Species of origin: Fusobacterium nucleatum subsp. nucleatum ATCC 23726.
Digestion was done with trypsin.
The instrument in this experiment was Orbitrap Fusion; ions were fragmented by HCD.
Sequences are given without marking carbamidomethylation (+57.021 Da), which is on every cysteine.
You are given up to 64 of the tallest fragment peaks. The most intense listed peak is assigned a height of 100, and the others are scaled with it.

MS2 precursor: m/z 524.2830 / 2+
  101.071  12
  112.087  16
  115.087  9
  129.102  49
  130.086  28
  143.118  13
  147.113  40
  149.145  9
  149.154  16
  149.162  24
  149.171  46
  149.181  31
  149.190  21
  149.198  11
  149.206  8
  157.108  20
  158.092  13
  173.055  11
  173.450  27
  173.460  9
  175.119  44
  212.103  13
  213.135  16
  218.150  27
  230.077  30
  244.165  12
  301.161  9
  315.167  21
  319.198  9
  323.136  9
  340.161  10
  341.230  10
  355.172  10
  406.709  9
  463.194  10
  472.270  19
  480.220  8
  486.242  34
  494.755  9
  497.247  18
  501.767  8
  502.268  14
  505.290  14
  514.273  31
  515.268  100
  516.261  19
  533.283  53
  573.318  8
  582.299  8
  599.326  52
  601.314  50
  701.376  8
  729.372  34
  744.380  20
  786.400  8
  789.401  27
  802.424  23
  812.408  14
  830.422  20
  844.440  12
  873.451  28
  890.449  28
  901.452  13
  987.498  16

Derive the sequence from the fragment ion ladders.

Precursor m/z = 524.2830, charge = 2+, neutral mass = 1046.551 Da.

The y ladder begins at 19.018 (water plus a proton) and is read from the C-terminus:
y1 147.113: +128.095 = K
y2 218.150: +71.037 = A
y3 319.198: +101.048 = T
Gap from the last y ion to MH+: 728.36 = a gap, not read here

The b ions, taken from the N-terminus, build up from a proton (1.007):
b? 341.230: +340.223 = a gap, not read here
b? 472.270: +131.040 = M
b? 601.314: +129.044 = E
b? 729.372: +128.058 = Q
b? 830.422: +101.050 = T
b? 901.452: +71.030 = A
How far from the last b ion to MH+ minus water? 128.10 = K

Combined: [340.223]MEQTAK. These steps give only the mass of each gap.

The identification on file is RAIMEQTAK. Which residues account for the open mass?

Gap 340.223 -> RAI (340.222)
Peptide mass: 1046.554 Da (calculated).

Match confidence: 0.99
Peak identities: 101.07 Imm-Q | 112.09 Imm-R-NH3 | 129.10 y1-H2O | 130.09 y1-NH3 | 147.11 y1 | 218.15 y2 | 301.16 b5++ | 319.20 y3 | 341.23 b3 | 406.71 b7-H2O++ | 472.27 b4 | 573.32 a5 | 601.31 b5 | 701.38 a6 | 729.37 b6 | 802.42 a7 | 812.41 b7-H2O | 830.42 b7 | 873.45 y8-H2O | 901.45 b8